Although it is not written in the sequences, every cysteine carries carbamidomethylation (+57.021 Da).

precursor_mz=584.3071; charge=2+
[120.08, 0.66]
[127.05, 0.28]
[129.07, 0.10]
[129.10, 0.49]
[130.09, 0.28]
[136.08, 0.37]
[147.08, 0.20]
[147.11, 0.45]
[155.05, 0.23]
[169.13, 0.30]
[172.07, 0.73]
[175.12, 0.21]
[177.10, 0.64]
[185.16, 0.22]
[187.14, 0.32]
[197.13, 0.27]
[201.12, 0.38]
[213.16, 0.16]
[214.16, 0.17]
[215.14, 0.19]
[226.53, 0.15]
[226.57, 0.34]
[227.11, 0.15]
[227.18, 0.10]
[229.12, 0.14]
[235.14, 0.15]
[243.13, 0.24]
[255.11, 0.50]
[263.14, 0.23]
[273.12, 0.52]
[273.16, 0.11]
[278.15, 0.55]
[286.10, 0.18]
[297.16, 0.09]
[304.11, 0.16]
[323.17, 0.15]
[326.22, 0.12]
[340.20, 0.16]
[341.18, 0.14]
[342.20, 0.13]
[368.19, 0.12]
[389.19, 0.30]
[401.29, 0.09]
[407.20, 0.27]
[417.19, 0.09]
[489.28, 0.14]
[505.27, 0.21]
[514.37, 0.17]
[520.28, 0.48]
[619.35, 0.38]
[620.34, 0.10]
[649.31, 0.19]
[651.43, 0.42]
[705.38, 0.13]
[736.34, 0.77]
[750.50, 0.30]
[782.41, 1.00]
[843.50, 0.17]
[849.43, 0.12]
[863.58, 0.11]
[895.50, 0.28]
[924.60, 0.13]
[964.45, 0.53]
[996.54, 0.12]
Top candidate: GNTLYVLEMK (99%)
Modifications: none
Calculated mass: 1166.6005 Da
Mass error: -0.8 ppm
Backbone bonds with an ion: 8 of 9
Protein: 5'-nucleotidase/2',3'-cyclic phosphodiesterase-like hydrolase (Ferpe_0915, H9UBY3)
Termini: one end was not made by the enzyme
Marked peaks:
y1 147.11
y2 278.15
y3 407.20
y4 520.28
y5 619.35
y6 782.41
y7 895.50
y8 996.54
b2 172.07
b3 273.12
y1-H2O 129.10
y1-NH3 130.09
y3-H2O 389.19
b2-NH3 155.05
b3-H2O 255.11
b4-H2O 368.19
int VLE 342.20
int YVLE 505.27
immonium Y 136.08

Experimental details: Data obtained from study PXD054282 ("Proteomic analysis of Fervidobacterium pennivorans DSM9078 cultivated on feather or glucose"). Species of origin: Fervidobacterium pennivorans DSM 9078. Sample conditions: strain: DSM 9078; genome: CP003260. Digest: trypsin. The peptides were measured on Orbitrap Exploris 480.